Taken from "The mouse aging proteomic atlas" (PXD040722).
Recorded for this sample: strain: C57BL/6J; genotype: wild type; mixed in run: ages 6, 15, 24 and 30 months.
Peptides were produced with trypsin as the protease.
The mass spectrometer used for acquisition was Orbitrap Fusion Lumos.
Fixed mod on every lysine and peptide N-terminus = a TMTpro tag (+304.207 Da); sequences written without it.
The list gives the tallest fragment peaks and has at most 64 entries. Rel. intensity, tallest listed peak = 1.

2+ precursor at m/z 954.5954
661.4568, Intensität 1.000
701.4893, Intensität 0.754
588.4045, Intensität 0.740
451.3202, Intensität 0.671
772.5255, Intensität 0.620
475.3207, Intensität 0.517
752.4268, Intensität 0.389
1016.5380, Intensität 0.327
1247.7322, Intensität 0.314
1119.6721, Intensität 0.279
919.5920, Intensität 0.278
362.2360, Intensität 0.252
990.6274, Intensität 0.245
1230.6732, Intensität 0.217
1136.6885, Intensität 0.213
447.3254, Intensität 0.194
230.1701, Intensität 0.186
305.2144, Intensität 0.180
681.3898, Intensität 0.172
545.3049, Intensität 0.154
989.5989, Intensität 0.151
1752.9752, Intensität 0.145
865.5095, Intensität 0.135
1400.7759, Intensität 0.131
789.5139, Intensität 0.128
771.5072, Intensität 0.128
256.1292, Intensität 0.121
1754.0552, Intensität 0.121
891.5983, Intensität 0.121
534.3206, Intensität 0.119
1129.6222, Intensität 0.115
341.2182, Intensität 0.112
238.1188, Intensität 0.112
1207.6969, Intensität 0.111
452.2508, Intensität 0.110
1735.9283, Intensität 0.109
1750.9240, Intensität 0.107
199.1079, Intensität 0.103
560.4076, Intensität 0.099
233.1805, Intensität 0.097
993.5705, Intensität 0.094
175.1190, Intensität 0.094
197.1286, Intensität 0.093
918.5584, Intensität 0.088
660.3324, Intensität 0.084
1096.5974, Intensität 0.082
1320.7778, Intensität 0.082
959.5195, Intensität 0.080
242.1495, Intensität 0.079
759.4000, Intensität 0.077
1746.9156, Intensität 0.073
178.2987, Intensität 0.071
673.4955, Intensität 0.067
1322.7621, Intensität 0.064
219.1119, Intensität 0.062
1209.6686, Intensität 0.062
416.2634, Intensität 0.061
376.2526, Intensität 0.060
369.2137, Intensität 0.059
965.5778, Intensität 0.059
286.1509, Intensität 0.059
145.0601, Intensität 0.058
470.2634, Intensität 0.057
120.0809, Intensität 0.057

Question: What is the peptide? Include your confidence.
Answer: GLLLAFAEQPIK [very strong, 99%]

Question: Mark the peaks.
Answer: y3 = 661.46, b4 = 701.49, b3 = 588.40, y1 = 451.32, b5 = 772.53, b2 = 475.32, b9 = 1247.73, b8 = 1119.67, b6 = 919.59, b1 = 362.24, b7 = 990.63, a2 = 447.33, cleaved tag = 305.21, y6 = 989.60, y4 = 789.51, y4-H2O = 771.51, a6 = 891.60, y8 = 1207.70, a3 = 560.41, y5 = 918.56, y9 = 1320.78, a4 = 673.50, int AF = 219.11, F immonium = 120.08

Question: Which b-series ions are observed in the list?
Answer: b1, b2, b3, b4, b5, b6, b7, b8 and b9.

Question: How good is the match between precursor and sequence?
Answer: A theoretical m/z of 954.5943 puts the error at +1.1 ppm.

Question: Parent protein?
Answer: FGGY carbohydrate kinase domain-containing protein (Fggy, A2AJL3), residues 32 to 43.